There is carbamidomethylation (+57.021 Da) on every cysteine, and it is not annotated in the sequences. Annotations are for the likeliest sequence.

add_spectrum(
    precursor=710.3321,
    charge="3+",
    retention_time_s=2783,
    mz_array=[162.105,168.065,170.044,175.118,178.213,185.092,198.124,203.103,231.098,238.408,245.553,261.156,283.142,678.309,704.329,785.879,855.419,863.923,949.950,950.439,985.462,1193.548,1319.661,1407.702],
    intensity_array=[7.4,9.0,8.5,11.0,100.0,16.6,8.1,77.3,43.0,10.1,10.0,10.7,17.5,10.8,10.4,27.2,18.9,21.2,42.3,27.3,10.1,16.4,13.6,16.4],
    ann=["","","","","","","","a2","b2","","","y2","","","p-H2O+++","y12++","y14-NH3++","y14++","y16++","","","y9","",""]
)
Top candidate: TEGDGVYTLNNEKQW[Dioxidation]TNK
Posterior probability: 35%

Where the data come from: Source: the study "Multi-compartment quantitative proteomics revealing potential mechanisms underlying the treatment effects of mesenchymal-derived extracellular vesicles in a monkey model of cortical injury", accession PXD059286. Sample: Macaca mulatta. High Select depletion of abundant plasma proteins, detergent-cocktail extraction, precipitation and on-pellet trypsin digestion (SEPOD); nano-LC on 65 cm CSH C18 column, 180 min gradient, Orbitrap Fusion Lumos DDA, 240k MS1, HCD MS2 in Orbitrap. Experimental condition: material: depleted plasma; health: cortical injury of primary motor cortex; time: 14 days after injury (before second infusion). Digest: trypsin. Peptides were fragmented with HCD and the spectra were recorded on Orbitrap Fusion Lumos.